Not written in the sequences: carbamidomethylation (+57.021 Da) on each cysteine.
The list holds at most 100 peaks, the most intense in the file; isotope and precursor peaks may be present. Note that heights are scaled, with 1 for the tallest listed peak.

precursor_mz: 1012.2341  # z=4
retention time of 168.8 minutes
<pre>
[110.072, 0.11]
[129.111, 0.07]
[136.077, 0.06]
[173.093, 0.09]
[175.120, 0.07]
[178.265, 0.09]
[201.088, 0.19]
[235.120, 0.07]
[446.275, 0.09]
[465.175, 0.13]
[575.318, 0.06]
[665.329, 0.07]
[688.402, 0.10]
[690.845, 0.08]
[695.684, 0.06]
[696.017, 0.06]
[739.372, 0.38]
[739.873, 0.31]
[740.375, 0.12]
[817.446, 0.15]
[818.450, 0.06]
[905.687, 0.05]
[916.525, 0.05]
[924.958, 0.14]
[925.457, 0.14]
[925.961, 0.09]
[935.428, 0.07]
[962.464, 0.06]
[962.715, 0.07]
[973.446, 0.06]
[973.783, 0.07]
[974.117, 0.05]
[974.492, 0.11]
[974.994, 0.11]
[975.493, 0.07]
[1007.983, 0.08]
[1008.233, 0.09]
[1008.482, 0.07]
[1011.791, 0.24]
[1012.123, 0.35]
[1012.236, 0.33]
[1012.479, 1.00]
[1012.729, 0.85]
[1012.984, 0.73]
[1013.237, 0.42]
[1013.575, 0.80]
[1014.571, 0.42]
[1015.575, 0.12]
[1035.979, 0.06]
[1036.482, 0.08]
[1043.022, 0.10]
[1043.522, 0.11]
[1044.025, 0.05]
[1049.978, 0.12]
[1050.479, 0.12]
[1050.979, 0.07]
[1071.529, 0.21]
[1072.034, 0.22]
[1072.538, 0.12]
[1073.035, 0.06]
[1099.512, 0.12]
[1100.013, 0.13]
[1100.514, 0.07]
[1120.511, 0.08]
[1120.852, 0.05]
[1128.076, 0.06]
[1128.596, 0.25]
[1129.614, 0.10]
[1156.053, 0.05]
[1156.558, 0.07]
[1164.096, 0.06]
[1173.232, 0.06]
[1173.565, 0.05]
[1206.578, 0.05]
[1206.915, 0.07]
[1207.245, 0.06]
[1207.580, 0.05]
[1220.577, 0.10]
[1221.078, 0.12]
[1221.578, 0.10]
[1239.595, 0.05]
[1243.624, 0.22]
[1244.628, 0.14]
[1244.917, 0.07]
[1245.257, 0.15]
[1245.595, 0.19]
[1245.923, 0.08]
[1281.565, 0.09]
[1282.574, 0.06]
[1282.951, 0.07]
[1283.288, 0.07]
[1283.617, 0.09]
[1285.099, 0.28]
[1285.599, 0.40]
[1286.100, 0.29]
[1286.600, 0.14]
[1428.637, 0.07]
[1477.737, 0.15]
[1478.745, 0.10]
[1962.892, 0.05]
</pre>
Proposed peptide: AEIDTYTSREDFYEALGHVLEEPHDDPVELEALSR, 0.99
Mods: none; Formula: C177H265N45O64; Theoretical neutral mass: 4044.8865 Da; Mass error: +5.1 ppm; Explained intensity: 75%; Cleavages seen: 21 of 34; Neutral mass: 4044.907 Da; Stretches of unproven order: A1-E2, T5-D11, Y13-A15, D26-V28, A32-S34
Matched peaks: 175.12 = y1; 446.28 = y4; 575.32 = y5; 688.40 = y6; 817.45 = y7; 1128.60 = y10; 1243.62 = y11; 690.85 = y12^2+; 1477.74 = y13; 739.37 = y13^2+; 924.96 = y16^2+; 974.49 = y17^2+; 1043.02 = y18^2+; 695.68 = y18^3+; 1071.53 = y19^2+; 1128.08 = y20^2+; 1206.58 = y31^3+; 1244.92 = y32^3+; 201.09 = b2; 1281.57 = b11; 1428.64 = b12; 1049.98 = b18^2+; 1099.51 = b19^2+; 1156.05 = b20^2+; 1220.58 = b21^2+; 1285.10 = b22^2+; 973.45 = b25^3+; 173.09 = a2; 1007.98 = precursor-17^4+; 1012.24 = precursor^4+; 235.12 = internal PH; 465.18 = internal PHDD; 110.07 = immonium H; 136.08 = immonium Y; 696.02 = y18^3+ M+1; 739.87 = y13^2+ M+1; 740.38 = y13^2+ M+2; 818.45 = y7 M+1; 925.46 = y16^2+ M+1; 925.96 = y16^2+ M+2; 973.78 = b25^3+ M+1; 974.12 = b25^3+ M+2; 974.99 = y17^2+ M+1; 975.49 = y17^2+ M+2; 1008.23 = precursor-17^4+ M+1; 1008.48 = precursor-17^4+ M+2; 1012.48 = precursor^4+ M+1; 1012.73 = precursor^4+ M+2; 1012.98 = precursor^4+ M+3; 1043.52 = y18^2+ M+1; 1044.03 = y18^2+ M+2; 1050.48 = b18^2+ M+1; 1050.98 = b18^2+ M+2; 1072.03 = y19^2+ M+1; 1072.54 = y19^2+ M+2; 1073.04 = y19^2+ M+3; 1100.01 = b19^2+ M+1; 1100.51 = b19^2+ M+2; 1156.56 = b20^2+ M+1; 1206.92 = y31^3+ M+1; 1207.25 = y31^3+ M+2; 1207.58 = y31^3+ M+3; 1221.08 = b21^2+ M+1; 1221.58 = b21^2+ M+2; 1244.63 = y11 M+1; 1245.26 = y32^3+ M+1; 1245.60 = y32^3+ M+2; 1245.92 = y32^3+ M+3; 1282.57 = b11 M+1; 1285.60 = b22^2+ M+1; 1286.10 = b22^2+ M+2; 1286.60 = b22^2+ M+3; 1478.75 = y13 M+1

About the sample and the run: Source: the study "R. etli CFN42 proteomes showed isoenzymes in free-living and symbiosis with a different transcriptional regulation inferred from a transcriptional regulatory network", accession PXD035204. The biological material was derived from Rhizobium etli CFN 42. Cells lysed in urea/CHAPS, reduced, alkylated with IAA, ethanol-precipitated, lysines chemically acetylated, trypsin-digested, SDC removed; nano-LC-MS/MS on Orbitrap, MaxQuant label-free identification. Sample conditions: strain: CFN42; material: bacteroids from root nodules; setting: symbiosis with Phaseolus vulgaris; time: 18 days post-inoculation. Peptides were generated by digestion with trypsin. The fragmentation method was HCD, and the measurements were made on LTQ.